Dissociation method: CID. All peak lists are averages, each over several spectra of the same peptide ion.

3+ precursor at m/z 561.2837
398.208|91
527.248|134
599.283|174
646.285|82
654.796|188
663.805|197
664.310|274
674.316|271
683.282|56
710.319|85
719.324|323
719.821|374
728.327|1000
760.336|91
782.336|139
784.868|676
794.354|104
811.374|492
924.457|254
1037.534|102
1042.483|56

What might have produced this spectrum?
{"LLEEC(cam)IIHFEHNK": "99%"}

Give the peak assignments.
y3 (398.208) | y4 (527.248) | y9(2+) (599.283) | y10-H2O(2+) (654.796) | y10(2+) (663.805) | y10(2+) iso1 (664.310) | y5 (674.316) | y11-H2O(2+) (719.324) | y11-H2O(2+) iso1 (719.821) | y11(2+) (728.327) | y12(2+) (784.868) | y6-NH3 (794.354) | y6 (811.374) | y7 (924.457) | y8 (1037.534)

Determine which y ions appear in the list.
y3, y4, y5, y6, y7, y8, y9, y10, y11 and y12.